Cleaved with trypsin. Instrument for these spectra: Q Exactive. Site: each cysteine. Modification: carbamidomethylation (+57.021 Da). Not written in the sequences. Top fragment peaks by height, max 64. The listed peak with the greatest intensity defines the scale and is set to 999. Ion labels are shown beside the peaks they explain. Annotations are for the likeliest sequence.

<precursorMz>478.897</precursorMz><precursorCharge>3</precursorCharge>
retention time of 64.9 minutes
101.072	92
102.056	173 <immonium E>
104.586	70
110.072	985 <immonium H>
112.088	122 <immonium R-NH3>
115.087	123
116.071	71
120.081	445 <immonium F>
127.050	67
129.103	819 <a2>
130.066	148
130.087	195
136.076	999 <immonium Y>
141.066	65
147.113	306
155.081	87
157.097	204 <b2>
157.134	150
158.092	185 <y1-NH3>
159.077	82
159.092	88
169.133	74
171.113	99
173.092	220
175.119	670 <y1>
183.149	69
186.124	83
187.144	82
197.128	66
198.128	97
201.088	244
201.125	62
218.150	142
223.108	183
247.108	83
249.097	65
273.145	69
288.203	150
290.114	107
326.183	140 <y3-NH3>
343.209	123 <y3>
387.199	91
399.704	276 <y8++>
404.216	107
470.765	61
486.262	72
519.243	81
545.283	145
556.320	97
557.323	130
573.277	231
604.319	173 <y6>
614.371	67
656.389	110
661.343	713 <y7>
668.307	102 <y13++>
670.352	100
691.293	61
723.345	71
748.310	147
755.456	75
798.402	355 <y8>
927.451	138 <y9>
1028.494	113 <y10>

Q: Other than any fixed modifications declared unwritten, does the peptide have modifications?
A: None.

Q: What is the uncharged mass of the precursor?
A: 1433.669 Da; that is (m/z − 1.00728) times 3.

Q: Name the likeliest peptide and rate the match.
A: VGSYTEHGGGFPAR
Chance of being right: 99%